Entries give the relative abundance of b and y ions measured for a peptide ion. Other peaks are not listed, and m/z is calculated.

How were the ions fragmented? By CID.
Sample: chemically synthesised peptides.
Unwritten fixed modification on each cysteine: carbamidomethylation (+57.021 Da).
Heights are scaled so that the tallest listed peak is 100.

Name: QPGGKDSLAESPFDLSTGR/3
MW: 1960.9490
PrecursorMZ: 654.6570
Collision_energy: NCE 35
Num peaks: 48
226.119 1 b_2
232.140 3 y_2
267.156 1 y_5(2+)
283.140 1 b_3
292.145 1 b_6(2+)
324.669 1 y_6(2+)
333.188 8 y_3
340.162 1 b_4
392.203 1 b_8(2+)
398.203 1 y_7(2+)
420.220 29 y_4
446.730 100 y_8(2+)
468.257 1 b_5
490.246 46 y_9(2+)
492.243 3 b_10(2+)
533.304 28 y_5
535.759 5 b_11(2+)
554.767 12 y_10(2+)
583.283 3 b_6
584.286 3 b_12(2+)
590.286 10 y_11(2+)
646.828 5 y_12(2+)
648.331 43 y_6
657.820 1 b_13(2+)
670.315 3 b_7
690.344 3 y_13(2+)
715.333 2 b_14(2+)
747.857 7 y_14(2+)
771.875 3 b_15(2+)
783.400 3 b_8
795.400 22 y_7
811.905 4 y_15(2+)
815.391 5 b_16(2+)
840.415 2 y_16(2+)
854.437 2 b_9
865.915 3 b_17(2+)
868.926 12 y_17(2+)
892.452 91 y_8
894.426 4 b_18(2+)
917.453 3 y_18(2+)
979.484 27 y_9
983.479 2 b_10
1070.511 2 b_11
1108.527 9 y_10
1167.564 1 b_12
1179.564 3 y_11
1292.648 1 y_12
1314.632 1 b_13

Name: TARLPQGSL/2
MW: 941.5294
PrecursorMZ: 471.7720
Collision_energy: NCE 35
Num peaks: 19
173.092 5 b_2
219.134 9 y_2
270.169 3 b_5(2+)
276.155 11 y_3
329.193 12 b_3
334.198 3 b_6(2+)
362.709 5 b_7(2+)
404.214 4 y_4
406.225 100 b_8(2+)
421.248 2 y_8(2+)
442.277 28 b_4
501.267 23 y_5
539.330 3 b_5
614.351 9 y_6
667.389 38 b_6
724.410 14 b_7
770.452 12 y_7
811.442 11 b_8
841.489 1 y_8

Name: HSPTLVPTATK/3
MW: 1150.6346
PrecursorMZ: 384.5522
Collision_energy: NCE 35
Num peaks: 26
113.053 1 b_2(2+)
147.113 4 y_1
160.102 1 y_3(2+)
212.103 2 b_4(2+)
225.098 3 b_2
248.160 2 y_2
259.153 65 y_5(2+)
268.645 4 b_5(2+)
308.687 9 y_6(2+)
318.179 100 b_6(2+)
319.198 6 y_3
322.151 3 b_3
365.229 8 y_7(2+)
415.753 1 y_8(2+)
417.229 3 b_8(2+)
420.245 4 y_4
423.199 3 b_4
452.748 2 b_9(2+)
464.279 1 y_9(2+)
503.272 7 b_10(2+)
517.298 94 y_5
536.283 47 b_5
616.366 2 y_6
635.351 25 b_6
729.451 1 y_7
732.404 1 b_7

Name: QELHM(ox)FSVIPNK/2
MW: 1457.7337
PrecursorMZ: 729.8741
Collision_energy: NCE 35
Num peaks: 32
258.108 1 b_2
261.156 4 y_2
329.200 1 y_6(2+)
358.208 100 y_3
371.193 4 b_3
401.681 1 b_6(2+)
402.734 1 y_7(2+)
445.197 1 b_7(2+)
471.293 23 y_4
476.252 1 y_8(2+)
494.731 1 b_8(2+)
508.251 2 b_4
544.781 6 y_9(2+)
551.273 1 b_9(2+)
570.361 3 y_5
599.800 3 b_10(2+)
601.324 21 y_10(2+)
655.287 5 b_5
656.821 5 b_11(2+)
657.393 10 y_6
665.845 4 y_11(2+)
802.355 3 b_6
804.461 9 y_7
889.387 2 b_7
951.497 12 y_8
988.456 10 b_8
1088.556 9 y_9
1101.540 62 b_9
1198.593 2 b_10
1201.640 5 y_10
1312.635 1 b_11
1330.682 1 y_11

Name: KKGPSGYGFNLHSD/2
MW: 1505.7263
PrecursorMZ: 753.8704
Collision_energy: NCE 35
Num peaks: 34
221.077 1 y_2
257.197 3 b_2
314.219 1 b_3
358.136 9 y_3
388.208 1 b_8(2+)
395.180 1 y_7(2+)
411.271 1 b_4
471.220 2 y_4
498.303 2 b_5
505.222 1 y_9(2+)
518.764 1 b_10(2+)
548.738 1 y_10(2+)
555.325 2 b_6
575.306 1 b_11(2+)
585.263 4 y_5
597.265 2 y_11(2+)
625.775 5 y_12(2+)
643.836 100 b_12(2+)
687.352 53 b_13(2+)
689.823 37 y_13(2+)
718.388 9 b_7
732.331 9 y_6
775.410 2 b_8
789.353 7 y_7
922.478 5 b_9
952.416 3 y_8
1009.437 3 y_9
1036.521 5 b_10
1096.469 1 y_10
1149.605 19 b_11
1193.522 4 y_11
1250.544 19 y_12
1286.664 1 b_12
1378.639 1 y_13

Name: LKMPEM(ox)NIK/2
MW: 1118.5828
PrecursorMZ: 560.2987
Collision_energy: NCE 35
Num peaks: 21
235.643 1 b_4(2+)
242.186 50 b_2
260.197 3 y_2
261.141 2 y_4(2+)
300.165 10 b_5(2+)
373.227 34 b_3
374.189 16 y_6(2+)
374.240 16 y_3
439.709 6 y_7(2+)
470.280 2 b_4
487.246 3 b_8(2+)
503.757 18 y_8(2+)
521.275 8 y_4
599.322 4 b_5
650.318 3 y_5
746.358 3 b_6
747.371 100 y_6
860.400 3 b_7
878.411 97 y_7
973.485 5 b_8
1006.506 1 y_8

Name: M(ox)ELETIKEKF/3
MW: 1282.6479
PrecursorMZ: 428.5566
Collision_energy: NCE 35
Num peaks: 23
147.594 1 y_2(2+)
166.086 12 y_1
212.116 1 y_3(2+)
276.163 8 y_4(2+)
277.085 13 b_2
294.181 3 y_2
332.705 9 y_5(2+)
383.229 28 y_6(2+)
390.169 6 b_3
447.750 65 y_7(2+)
495.744 16 b_8(2+)
504.292 100 y_8(2+)
519.212 5 b_4
551.319 14 y_4
559.792 38 b_9(2+)
568.814 47 y_9(2+)
620.260 2 b_5
664.403 2 y_5
733.344 1 b_6
765.451 2 y_6
861.439 1 b_7
894.493 1 y_7
990.481 1 b_8

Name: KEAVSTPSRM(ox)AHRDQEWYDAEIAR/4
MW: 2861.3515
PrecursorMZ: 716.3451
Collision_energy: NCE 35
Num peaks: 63
246.156 1 y_2
258.145 2 b_2
280.164 1 y_5(2+)
319.510 1 b_9(3+)
329.182 3 b_3
357.195 2 b_7(2+)
359.240 9 y_3
392.201 1 b_11(3+)
419.209 1 y_7(2+)
428.250 3 b_4
437.887 1 b_12(3+)
488.283 6 y_4
489.921 3 b_13(3+)
512.248 2 y_8(2+)
515.282 2 b_5
528.263 6 b_14(3+)
552.279 2 b_10(2+)
559.320 24 y_5
563.597 2 y_13(3+)
570.950 3 b_15(3+)
587.276 5 y_14(3+)
616.330 4 b_6
636.288 6 y_15(3+)
640.799 6 y_10(2+)
656.327 7 b_12(2+)
674.347 12 y_6
688.322 16 y_16(3+)
698.312 44 y_11(2+)
730.345 5 b_18(3+)
734.378 4 b_13(2+)
749.684 7 y_18(3+)
768.687 11 b_19(3+)
776.363 2 y_12(2+)
783.366 6 y_19(3+)
792.366 6 b_20(3+)
800.415 3 b_8
812.377 45 y_20(3+)
837.410 5 y_7
845.400 27 y_21(3+)
855.921 3 b_15(2+)
869.079 100 y_22(3+)
873.075 5 b_22(3+)
880.411 3 y_14(2+)
896.754 7 b_23(3+)
920.442 2 b_16(2+)
953.929 4 y_15(2+)
956.516 3 b_9
1013.482 2 b_17(2+)
1023.489 6 y_8
1075.495 1 y_17(2+)
1095.013 1 b_18(2+)
1103.551 1 b_10
1124.022 3 y_18(2+)
1152.527 1 b_19(2+)
1152.532 1 y_9
1174.545 1 y_19(2+)
1174.589 1 b_11
1252.567 1 b_21(2+)
1267.596 1 y_21(2+)
1280.591 4 y_10
1367.635 1 y_23(2+)
1395.618 1 y_11
1710.834 1 b_15